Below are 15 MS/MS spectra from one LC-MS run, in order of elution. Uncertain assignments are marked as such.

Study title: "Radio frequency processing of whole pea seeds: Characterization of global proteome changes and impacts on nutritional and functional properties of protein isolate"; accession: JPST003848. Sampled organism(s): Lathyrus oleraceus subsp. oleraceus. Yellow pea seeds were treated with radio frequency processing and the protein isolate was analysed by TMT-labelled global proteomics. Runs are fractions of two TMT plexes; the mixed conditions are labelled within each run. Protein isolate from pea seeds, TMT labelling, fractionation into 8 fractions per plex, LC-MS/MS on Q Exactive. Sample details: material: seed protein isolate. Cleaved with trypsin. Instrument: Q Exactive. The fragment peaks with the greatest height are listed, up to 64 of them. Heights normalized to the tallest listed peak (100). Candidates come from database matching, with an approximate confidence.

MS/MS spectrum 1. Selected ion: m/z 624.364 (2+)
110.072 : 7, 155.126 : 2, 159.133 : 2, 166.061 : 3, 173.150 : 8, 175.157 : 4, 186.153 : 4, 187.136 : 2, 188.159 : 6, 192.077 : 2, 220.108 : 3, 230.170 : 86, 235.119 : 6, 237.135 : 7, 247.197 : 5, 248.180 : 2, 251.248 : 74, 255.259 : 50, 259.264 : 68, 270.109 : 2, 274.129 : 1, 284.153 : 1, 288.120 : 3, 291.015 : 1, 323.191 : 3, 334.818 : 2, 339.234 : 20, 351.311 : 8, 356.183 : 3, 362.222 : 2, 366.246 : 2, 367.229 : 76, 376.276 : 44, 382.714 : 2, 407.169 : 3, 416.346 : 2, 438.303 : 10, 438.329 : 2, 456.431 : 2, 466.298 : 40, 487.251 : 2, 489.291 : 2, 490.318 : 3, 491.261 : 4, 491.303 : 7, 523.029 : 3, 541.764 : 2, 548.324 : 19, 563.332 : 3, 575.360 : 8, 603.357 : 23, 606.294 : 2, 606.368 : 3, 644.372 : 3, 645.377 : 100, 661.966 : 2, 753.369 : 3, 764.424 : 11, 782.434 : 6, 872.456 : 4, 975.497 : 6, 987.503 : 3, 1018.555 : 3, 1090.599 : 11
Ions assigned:
- 376.28: y(1)
- 491.30: y(2)
- 548.32: y(3)
- 645.38: y(4)
- 323.19: y(4)++
- 782.43: y(5)
- 367.23: b(1)
- 466.30: b(2)
- 603.36: b(3)
- 872.46: b(6)
- 764.42: y(5)-H2O
- 382.71: y(5)-H2O++
- 339.23: a(1)
- 438.30: a(2)
- 575.36: a(3)
- 235.12: internal HP
- 237.14: internal VH
- 270.11: internal PGD
- 407.17: internal HPGD
- 110.07: Imm-H
- 230.17: cleaved tag
Leading candidate: [TMT6plex]-HVHPGDK[TMT6plex] [99%]
Modifications: a TMT 6/10/11-plex tag on the N-terminus and a TMT 6/10/11-plex tag on K7; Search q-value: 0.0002

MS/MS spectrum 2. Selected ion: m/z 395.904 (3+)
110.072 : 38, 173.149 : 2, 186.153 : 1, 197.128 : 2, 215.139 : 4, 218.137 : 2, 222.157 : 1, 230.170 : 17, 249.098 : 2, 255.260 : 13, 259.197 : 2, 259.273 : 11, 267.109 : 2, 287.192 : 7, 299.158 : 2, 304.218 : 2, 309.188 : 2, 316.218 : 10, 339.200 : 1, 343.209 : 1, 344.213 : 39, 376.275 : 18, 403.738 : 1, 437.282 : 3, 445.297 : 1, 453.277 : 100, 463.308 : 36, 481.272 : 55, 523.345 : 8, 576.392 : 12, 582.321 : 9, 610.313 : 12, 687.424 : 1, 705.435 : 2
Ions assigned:
- 376.28: y(1)
- 463.31: y(2)
- 576.39: y(3)
- 705.44: y(4)
- 287.19: b(1)
- 344.21: b(2)
- 481.27: b(3)
- 610.31: b(4)
- 445.30: y(2)-H2O
- 687.42: y(4)-H2O
- 259.20: a(1)
- 316.22: a(2)
- 453.28: a(3)
- 582.32: a(4)
- 249.10: internal HE-H2O
- 267.11: internal HE
- 110.07: Imm-H
- 230.17: cleaved tag
Leading candidate: [TMT6plex]-GGHELSK[TMT6plex] [99%]
Modifications: a TMT 6/10/11-plex tag on the N-terminus and a TMT 6/10/11-plex tag on K7; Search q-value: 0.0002

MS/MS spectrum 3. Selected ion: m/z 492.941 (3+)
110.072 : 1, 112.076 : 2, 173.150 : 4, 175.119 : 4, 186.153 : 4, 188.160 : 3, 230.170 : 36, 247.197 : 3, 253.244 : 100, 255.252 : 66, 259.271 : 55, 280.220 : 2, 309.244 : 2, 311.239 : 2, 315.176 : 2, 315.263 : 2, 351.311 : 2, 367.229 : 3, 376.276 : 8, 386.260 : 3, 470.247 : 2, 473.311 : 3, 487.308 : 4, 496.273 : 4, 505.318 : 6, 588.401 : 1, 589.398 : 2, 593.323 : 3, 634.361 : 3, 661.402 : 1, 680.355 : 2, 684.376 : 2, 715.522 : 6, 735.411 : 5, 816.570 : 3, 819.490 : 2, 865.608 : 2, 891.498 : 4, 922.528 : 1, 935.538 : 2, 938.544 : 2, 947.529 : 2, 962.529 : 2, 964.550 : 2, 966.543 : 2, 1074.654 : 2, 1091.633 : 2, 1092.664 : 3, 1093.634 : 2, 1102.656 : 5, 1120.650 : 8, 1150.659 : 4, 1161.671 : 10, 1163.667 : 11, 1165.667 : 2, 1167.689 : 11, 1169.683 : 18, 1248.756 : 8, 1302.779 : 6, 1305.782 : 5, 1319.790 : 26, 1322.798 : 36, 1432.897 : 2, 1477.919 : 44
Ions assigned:
- 175.12: y(1)
- 470.25: y(4)
- 684.38: y(6)
- 367.23: b(1)
- 496.27: b(2)
- 593.32: b(3)
- 680.36: b(4)
- 110.07: Imm-H
- 230.17: cleaved tag
Leading candidate: [TMT6plex]-HEPSITLSHAR [90%]
Modifications: a TMT 6/10/11-plex tag on the N-terminus; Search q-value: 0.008

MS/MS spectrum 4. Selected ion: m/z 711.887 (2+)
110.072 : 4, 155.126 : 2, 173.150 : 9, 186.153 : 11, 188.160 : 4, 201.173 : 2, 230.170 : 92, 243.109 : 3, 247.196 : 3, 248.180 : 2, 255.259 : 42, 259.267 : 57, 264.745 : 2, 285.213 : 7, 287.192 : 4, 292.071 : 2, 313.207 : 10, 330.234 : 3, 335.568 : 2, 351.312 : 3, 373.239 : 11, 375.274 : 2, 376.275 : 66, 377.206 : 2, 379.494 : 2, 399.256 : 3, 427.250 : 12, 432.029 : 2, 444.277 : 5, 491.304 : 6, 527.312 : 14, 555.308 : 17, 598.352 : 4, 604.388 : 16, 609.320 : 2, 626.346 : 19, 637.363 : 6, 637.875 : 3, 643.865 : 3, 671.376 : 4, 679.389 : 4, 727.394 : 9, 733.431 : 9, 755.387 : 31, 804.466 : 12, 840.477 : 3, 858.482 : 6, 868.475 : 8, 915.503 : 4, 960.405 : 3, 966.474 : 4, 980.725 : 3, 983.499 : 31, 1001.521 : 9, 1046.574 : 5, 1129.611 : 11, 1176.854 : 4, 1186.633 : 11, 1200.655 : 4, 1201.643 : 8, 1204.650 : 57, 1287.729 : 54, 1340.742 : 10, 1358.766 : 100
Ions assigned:
- 376.28: y(1)
- 491.30: y(2)
- 604.39: y(3)
- 733.43: y(4)
- 804.47: y(5)
- 1046.57: y(7)
- 377.21: b(1)
- 915.50: y(6)-NH3
- 427.25: b(2)-CH4SO
- 555.31: b(3)-CH4SO
- 626.35: b(4)-CH4SO
- 755.39: b(5)-CH4SO
- 868.48: b(6)-CH4SO
- 983.50: b(7)-CH4SO
- 230.17: cleaved tag
Leading candidate: [TMT6plex]-M[Oxidation]NQAELDK[TMT6plex] [90%]
Modifications: a TMT 6/10/11-plex tag on the N-terminus, oxidation on M1 and a TMT 6/10/11-plex tag on K8; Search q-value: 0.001; Taxon: Pisum sativum

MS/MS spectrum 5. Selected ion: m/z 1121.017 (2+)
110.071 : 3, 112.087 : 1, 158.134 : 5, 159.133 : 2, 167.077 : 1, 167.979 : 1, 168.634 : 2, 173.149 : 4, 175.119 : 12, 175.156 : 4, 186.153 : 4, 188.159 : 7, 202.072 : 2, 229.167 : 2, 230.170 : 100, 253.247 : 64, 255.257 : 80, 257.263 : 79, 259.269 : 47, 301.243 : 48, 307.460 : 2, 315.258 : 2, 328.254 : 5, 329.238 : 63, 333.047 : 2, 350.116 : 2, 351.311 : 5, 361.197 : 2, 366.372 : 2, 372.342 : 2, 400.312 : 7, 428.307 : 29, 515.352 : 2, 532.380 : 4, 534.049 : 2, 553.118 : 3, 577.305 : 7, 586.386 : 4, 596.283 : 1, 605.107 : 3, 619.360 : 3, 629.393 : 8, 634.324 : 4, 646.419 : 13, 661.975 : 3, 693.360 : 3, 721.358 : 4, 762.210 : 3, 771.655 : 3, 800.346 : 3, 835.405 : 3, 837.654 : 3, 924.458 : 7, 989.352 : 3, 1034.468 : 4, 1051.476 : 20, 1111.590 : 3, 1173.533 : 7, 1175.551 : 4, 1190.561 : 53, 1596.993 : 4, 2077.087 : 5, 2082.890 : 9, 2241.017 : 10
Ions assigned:
- 175.12: y(1)
- 532.38: y(2)
- 646.42: y(3)
- 924.46: y(5)
- 1190.56: y(7)
- 329.24: b(1)
- 428.31: b(2)
- 577.31: b(3)
- 634.32: b(4)
- 721.36: b(5)
- 835.41: b(6)
- 1051.48: b(8)
- 515.35: y(2)-NH3
- 629.39: y(3)-NH3
- 1173.53: y(7)-NH3
- 301.24: a(1)
- 400.31: a(2)
- 693.36: a(5)
- 2241.02: precursor
- 110.07: Imm-H
- 112.09: Imm-R-NH3
- 230.17: cleaved tag
Leading candidate: [+229.1629]-VVC[+45.9877]GSNTDHEC[+45.9877]ENK[+229.1629]R [90%]
Taxon: Pisum sativum

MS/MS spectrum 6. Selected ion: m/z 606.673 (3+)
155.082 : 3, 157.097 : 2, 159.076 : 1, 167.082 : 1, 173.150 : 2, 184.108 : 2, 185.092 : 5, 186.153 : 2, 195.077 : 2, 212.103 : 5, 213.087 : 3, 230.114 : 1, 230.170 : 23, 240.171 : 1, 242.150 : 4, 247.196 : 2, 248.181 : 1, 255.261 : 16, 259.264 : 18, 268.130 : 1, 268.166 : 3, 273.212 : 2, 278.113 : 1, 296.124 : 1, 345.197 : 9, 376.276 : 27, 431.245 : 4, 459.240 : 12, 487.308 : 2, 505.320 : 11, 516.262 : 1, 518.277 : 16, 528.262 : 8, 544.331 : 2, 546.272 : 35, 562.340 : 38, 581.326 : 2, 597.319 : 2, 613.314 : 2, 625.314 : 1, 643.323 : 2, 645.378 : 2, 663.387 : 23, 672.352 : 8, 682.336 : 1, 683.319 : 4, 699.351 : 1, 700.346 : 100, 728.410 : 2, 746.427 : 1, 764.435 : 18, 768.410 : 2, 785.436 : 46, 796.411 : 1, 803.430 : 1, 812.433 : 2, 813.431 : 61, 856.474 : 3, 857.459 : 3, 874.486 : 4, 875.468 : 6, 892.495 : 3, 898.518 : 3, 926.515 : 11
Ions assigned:
- 376.28: y(1)
- 505.32: y(2)
- 562.34: y(3)
- 663.39: y(4)
- 764.44: y(5)
- 892.50: y(6)
- 345.20: b(1)
- 459.24: b(2)
- 546.27: b(3)
- 643.32: b(4)
- 700.35: b(5)
- 813.43: b(6)
- 926.52: b(7)
- 487.31: y(2)-H2O
- 544.33: y(3)-H2O
- 645.38: y(4)-H2O
- 746.43: y(5)-H2O
- 874.49: y(6)-H2O
- 875.47: y(6)-NH3
- 728.41: y(12)-H2O++
- 528.26: b(3)-H2O
- 625.31: b(4)-H2O
- 682.34: b(5)-H2O
- 683.32: b(5)-NH3
- 796.41: b(6)-NH3
- 431.25: a(2)
- 518.28: a(3)
- 672.35: a(5)
- 785.44: a(6)
- 898.52: a(7)
- 155.08: internal PG
- 157.10: internal SP-CO
- 159.08: internal TG
- 167.08: internal SP-H2O
- 185.09: internal SP
- 212.10: internal QT-H2O
- 230.11: internal QT
- 242.15: internal LQ
- 268.17: internal PGL
- 230.17: cleaved tag
Leading candidate: [TMT6plex]-DNSPGLLQTTGEK[TMT6plex] [99%]
Modifications: a TMT 6/10/11-plex tag on the N-terminus and a TMT 6/10/11-plex tag on K13; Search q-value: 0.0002

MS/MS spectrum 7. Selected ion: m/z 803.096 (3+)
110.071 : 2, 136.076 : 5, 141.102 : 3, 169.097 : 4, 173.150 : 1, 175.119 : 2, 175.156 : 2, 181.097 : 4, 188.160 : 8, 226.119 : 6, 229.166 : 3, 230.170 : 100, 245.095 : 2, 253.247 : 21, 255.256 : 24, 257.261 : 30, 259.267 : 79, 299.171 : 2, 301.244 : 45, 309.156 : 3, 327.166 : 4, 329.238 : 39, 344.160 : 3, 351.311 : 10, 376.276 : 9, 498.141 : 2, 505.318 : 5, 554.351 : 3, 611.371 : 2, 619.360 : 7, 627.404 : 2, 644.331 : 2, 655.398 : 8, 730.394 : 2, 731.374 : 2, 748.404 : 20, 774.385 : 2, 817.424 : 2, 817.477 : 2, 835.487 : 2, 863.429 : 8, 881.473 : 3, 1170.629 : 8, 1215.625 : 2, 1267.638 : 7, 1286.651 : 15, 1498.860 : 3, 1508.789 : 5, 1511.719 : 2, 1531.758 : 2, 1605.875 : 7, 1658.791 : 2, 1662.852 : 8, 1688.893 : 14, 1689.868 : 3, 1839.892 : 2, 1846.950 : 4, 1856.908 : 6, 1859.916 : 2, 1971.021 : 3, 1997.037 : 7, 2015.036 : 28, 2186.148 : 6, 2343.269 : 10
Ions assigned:
- 376.28: y(1)
- 505.32: y(2)
- 619.36: y(3)
- 748.40: y(4)
- 863.43: y(5)
- 1508.79: y(10)
- 329.24: b(1)
- 554.35: b(4)
- 655.40: b(5)
- 730.39: y(4)-H2O
- 731.37: y(4)-NH3
- 1215.63: y(8)-NH3
- 1846.95: y(14)-CH4SO
- 2015.04: y(16)-CH4SO
- 835.49: b(7)-CH4SO
- 881.47: b(7)-H2O
- 301.24: a(1)
- 627.40: a(5)
- 226.12: internal PAG
- 327.17: internal PAGT
- 136.08: Imm-Y
- 230.17: cleaved tag
Leading candidate: [TMT6plex]-VPAGTPM[Oxidation]YLVNRDENEK[TMT6plex] [99%]
Modifications: a TMT 6/10/11-plex tag on the N-terminus, oxidation on M7 and a TMT 6/10/11-plex tag on K17; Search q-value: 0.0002; Taxon: Pisum sativum

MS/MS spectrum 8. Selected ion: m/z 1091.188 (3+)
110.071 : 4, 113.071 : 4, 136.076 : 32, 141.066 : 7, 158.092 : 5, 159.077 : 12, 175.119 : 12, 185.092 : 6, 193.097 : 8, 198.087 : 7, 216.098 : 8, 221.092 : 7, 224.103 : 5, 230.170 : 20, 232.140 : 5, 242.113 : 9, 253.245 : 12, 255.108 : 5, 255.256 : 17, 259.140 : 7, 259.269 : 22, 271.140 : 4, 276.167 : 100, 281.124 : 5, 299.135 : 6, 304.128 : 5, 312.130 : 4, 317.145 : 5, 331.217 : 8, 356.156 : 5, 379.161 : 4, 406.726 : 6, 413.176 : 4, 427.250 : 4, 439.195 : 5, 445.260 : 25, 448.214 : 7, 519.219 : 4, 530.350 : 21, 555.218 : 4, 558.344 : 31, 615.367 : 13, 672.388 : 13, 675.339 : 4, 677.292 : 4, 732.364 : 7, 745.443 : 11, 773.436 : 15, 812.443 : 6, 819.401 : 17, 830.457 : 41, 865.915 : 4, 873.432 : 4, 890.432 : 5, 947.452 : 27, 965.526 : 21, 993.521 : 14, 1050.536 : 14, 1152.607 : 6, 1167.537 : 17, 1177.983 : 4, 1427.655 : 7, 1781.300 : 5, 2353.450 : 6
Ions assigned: none
Leading candidate: none found

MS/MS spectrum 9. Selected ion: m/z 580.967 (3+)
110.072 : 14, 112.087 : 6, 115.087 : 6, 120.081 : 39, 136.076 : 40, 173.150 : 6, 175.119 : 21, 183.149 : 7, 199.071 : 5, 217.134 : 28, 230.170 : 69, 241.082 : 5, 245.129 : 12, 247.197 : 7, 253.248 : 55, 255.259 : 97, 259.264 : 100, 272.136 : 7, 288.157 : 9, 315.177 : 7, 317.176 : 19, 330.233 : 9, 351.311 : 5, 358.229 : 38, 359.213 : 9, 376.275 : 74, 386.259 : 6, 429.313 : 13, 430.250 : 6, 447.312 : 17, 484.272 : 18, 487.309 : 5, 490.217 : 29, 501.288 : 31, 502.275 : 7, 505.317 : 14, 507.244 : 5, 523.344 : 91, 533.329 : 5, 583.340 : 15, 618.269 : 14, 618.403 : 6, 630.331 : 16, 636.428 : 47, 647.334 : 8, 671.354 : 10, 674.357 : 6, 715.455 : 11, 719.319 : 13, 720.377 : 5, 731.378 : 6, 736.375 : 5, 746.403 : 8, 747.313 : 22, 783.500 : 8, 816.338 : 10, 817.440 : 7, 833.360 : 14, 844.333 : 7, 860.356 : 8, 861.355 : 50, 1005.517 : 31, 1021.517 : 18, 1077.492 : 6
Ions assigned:
- 175.12: y(1)
- 502.28: y(4)
- 720.38: y(6)
- 1021.52: b(6)
- 272.14: y(2)-NH3
- 484.27: b(2)-NH3
- 647.33: b(3)-NH3
- 112.09: Imm-R-NH3
- 120.08: Imm-F
- 136.08: Imm-Y
- 230.17: cleaved tag
Leading candidate: [TMT6plex]-RDYLEDAFNVNR [90%]
Modifications: a TMT 6/10/11-plex tag on the N-terminus; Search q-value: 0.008; Taxon: Pisum sativum

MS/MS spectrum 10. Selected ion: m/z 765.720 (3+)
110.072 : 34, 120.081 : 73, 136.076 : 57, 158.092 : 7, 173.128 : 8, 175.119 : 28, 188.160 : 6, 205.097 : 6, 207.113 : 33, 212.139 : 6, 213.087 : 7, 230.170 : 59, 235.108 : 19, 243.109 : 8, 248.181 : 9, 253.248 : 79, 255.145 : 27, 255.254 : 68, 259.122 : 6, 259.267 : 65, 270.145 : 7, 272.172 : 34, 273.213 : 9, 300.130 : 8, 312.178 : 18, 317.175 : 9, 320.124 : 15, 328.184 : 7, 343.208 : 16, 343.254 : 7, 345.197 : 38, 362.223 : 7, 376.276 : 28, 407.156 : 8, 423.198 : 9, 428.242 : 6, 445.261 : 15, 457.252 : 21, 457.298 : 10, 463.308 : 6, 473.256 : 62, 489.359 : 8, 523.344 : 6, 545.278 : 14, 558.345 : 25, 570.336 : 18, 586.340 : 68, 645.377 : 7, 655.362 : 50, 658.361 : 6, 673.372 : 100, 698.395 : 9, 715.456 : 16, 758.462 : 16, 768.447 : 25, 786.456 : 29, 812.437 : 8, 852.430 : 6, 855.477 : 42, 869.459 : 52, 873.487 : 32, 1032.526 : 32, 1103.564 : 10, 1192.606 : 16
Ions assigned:
- 175.12: y(1)
- 272.17: y(2)
- 343.21: y(3)
- 457.25: y(4)
- 570.34: y(5)
- 698.40: y(6)
- 812.44: y(7)
- 869.46: y(8)
- 1032.53: y(9)
- 1103.56: y(10)
- 345.20: b(1)
- 473.26: b(2)
- 586.34: b(3)
- 673.37: b(4)
- 786.46: b(5)
- 873.49: b(6)
- 1192.61: b(9)
- 158.09: y(1)-NH3
- 255.15: y(2)-NH3
- 852.43: y(8)-NH3
- 655.36: b(4)-H2O
- 768.45: b(5)-H2O
- 855.48: b(6)-H2O
- 445.26: a(2)
- 558.35: a(3)
- 645.38: a(4)
- 758.46: a(5)
- 205.10: internal FG
- 207.11: internal SF-CO
- 235.11: internal SF
- 243.11: internal NQ
- 300.13: internal GNQ
- 320.12: internal FGD
- 407.16: internal SFGD
- 120.08: Imm-F
- 136.08: Imm-Y
- 230.17: cleaved tag
Leading candidate: [TMT6plex]-DQISISFGDAYGNQINAPR [90%]
Modifications: a TMT 6/10/11-plex tag on the N-terminus; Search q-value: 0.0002; Taxon: Pisum sativum

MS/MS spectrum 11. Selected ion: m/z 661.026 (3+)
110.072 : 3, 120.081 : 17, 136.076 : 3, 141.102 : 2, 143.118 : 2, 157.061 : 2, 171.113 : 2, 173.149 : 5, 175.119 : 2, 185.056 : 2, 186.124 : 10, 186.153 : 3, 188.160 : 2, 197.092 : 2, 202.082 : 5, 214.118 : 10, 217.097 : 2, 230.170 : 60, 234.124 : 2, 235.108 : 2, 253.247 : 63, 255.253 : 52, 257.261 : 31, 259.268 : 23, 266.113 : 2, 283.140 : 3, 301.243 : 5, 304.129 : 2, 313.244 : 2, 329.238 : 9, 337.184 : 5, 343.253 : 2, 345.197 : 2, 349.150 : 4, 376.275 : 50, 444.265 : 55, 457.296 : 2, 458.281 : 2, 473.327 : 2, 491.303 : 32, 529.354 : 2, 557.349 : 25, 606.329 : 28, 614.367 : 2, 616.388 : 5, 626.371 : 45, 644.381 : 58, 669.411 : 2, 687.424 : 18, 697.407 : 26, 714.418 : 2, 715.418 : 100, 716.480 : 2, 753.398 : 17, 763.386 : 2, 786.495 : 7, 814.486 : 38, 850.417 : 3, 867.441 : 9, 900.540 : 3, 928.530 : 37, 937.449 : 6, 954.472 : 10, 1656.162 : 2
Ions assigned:
- 376.28: y(1)
- 491.30: y(2)
- 606.33: y(3)
- 753.40: y(4)
- 867.44: y(5)
- 954.47: y(6)
- 329.24: b(1)
- 444.27: b(2)
- 557.35: b(3)
- 644.38: b(4)
- 715.42: b(5)
- 814.49: b(6)
- 928.53: b(7)
- 850.42: y(5)-NH3
- 937.45: y(6)-NH3
- 626.37: b(4)-H2O
- 697.41: b(5)-H2O
- 301.24: a(1)
- 529.35: a(3)
- 616.39: a(4)
- 687.42: a(5)
- 786.50: a(6)
- 900.54: a(7)
- 143.12: internal AV-CO
- 171.11: internal AV
- 186.12: internal VN-CO
- 202.08: internal SN
- 214.12: internal VN
- 349.15: internal SNF
- 120.08: Imm-F
- 230.17: cleaved tag
Leading candidate: [TMT6plex]-VDISAVNVSNFDDK[TMT6plex] [99%]
Modifications: a TMT 6/10/11-plex tag on the N-terminus and a TMT 6/10/11-plex tag on K14; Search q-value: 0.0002; Taxon: Pisum sativum

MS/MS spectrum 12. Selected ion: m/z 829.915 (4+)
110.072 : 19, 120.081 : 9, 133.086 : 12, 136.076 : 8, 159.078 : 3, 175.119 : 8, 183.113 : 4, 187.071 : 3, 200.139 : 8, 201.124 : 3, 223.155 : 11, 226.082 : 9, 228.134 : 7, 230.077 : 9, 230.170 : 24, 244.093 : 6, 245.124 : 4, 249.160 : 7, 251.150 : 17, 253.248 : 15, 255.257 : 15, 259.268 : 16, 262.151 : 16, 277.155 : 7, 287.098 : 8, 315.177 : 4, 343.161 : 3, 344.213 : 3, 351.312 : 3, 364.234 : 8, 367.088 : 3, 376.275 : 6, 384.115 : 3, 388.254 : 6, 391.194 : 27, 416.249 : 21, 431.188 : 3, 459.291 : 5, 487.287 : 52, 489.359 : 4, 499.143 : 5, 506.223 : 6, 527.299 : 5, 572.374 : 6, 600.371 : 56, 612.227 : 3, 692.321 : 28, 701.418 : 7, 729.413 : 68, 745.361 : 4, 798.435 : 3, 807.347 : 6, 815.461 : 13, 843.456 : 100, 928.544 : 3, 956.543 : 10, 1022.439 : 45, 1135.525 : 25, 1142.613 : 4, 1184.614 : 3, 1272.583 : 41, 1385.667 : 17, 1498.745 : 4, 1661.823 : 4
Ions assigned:
- 175.12: y(1)
- 262.15: y(2)
- 391.19: y(3)
- 506.22: y(4)
- 692.32: y(6)
- 807.35: y(7)
- 1022.44: y(9)
- 1135.53: y(10)
- 1272.58: y(11)
- 1385.67: y(12)
- 1498.75: y(13)
- 1661.82: y(14)
- 416.25: b(1)
- 487.29: b(2)
- 600.37: b(3)
- 729.41: b(4)
- 843.46: b(5)
- 956.54: b(6)
- 1142.61: b(8)
- 245.12: y(2)-NH3
- 388.25: a(1)
- 459.29: a(2)
- 572.37: a(3)
- 701.42: a(4)
- 815.46: a(5)
- 928.54: a(6)
- 159.08: internal AD-CO
- 183.11: internal IS-H2O
- 187.07: internal AD
- 200.14: internal NL-CO
- 201.12: internal IS
- 223.16: internal IH-CO
- 226.08: internal EN-H2O
- 228.13: internal NL
- 230.08: internal DN
- 244.09: internal EN
- 249.16: internal IY-CO
- 251.15: internal IH
- 277.16: internal IY
- 287.10: internal DNG
- 343.16: internal DNI
- 364.23: internal IIH
- 527.30: internal YIIH
- 110.07: Imm-H
- 136.08: Imm-Y
- 230.17: cleaved tag
Leading candidate: [TMT6plex]-WALENLADNGDNIYIIHISQDSVDESR [99%]
Modifications: a TMT 6/10/11-plex tag on the N-terminus; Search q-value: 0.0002; Taxon: Pisum sativum

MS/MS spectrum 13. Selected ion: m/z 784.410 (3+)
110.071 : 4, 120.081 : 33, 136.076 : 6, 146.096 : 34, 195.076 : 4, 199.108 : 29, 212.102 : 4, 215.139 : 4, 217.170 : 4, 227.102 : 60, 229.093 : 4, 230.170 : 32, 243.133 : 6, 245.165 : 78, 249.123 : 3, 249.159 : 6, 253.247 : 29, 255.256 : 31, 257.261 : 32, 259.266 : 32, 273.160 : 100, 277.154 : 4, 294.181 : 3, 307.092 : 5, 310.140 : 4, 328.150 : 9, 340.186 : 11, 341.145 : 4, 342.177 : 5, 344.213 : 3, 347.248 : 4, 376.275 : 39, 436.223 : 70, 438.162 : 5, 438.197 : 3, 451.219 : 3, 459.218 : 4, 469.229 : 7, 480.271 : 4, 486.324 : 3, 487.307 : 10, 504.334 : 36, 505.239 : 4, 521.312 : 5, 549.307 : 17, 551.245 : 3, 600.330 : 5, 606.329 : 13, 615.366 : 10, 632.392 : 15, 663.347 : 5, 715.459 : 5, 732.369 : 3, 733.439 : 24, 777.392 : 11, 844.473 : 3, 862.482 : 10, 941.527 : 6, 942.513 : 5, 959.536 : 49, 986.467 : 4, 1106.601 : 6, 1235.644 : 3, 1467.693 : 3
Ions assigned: none
Leading candidate: none found

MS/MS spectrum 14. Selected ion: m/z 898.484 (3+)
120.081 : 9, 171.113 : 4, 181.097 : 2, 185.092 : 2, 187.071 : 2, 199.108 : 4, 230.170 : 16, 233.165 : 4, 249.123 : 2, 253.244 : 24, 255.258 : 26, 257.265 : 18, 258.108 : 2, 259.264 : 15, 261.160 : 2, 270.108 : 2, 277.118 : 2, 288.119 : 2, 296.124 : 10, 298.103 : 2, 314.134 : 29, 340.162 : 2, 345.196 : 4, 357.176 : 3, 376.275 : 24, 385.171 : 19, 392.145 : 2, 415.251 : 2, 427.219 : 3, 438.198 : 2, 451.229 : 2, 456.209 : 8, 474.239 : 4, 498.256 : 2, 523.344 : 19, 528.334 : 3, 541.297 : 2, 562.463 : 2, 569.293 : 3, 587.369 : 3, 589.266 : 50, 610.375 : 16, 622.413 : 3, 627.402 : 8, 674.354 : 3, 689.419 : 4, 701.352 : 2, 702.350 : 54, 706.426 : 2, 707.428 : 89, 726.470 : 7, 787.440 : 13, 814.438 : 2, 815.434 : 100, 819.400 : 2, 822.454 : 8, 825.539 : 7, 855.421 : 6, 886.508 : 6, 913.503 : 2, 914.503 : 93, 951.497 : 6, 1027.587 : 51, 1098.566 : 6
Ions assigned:
- 376.28: y(1)
- 523.34: y(2)
- 610.38: y(3)
- 707.43: y(4)
- 822.45: y(5)
- 951.50: y(6)
- 1098.57: y(7)
- 345.20: b(1)
- 474.24: b(2)
- 589.27: b(3)
- 702.35: b(4)
- 815.43: b(5)
- 914.50: b(6)
- 1027.59: b(7)
- 689.42: y(4)-H2O
- 674.35: a(4)
- 787.44: a(5)
- 886.51: a(6)
- 171.11: internal PT-CO
- 181.10: internal PT-H2O
- 185.09: internal PS
- 187.07: internal DA
- 199.11: internal PT
- 233.17: internal LF-CO
- 249.12: internal FE-CO
- 258.11: internal DAA
- 261.16: internal LF
- 270.11: internal TDA-H2O
- 277.12: internal FE
- 288.12: internal TDA
- 296.12: internal PTD-H2O
- 314.13: internal PTD
- 385.17: internal PTDA
- 392.15: internal FED
- 427.22: internal LPTD
- 456.21: internal PTDAA
- 569.29: internal PTDAAL
- 120.08: Imm-F
- 230.17: cleaved tag
Leading candidate: [TMT6plex]-DEDLLVLPTDAALFEDPSFK[TMT6plex] [99%]
Modifications: a TMT 6/10/11-plex tag on the N-terminus and a TMT 6/10/11-plex tag on K20; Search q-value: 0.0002

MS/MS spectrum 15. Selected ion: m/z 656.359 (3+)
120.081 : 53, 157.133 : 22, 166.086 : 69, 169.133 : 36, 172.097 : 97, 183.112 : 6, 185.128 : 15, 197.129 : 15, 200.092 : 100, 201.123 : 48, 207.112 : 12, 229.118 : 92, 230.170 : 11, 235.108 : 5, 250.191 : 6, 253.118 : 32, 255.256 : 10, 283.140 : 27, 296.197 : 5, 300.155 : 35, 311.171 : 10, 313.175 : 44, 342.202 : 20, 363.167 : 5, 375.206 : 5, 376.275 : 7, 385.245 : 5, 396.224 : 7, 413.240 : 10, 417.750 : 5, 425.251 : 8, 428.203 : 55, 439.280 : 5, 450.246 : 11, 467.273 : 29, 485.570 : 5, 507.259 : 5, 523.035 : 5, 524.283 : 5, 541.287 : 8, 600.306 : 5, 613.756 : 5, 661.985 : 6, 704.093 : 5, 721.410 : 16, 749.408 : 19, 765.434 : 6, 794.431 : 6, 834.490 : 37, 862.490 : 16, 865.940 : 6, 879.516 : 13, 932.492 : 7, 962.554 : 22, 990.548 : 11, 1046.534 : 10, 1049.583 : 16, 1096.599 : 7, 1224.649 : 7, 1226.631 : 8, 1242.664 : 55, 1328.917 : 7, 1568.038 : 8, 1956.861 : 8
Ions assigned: none
Leading candidate: unidentified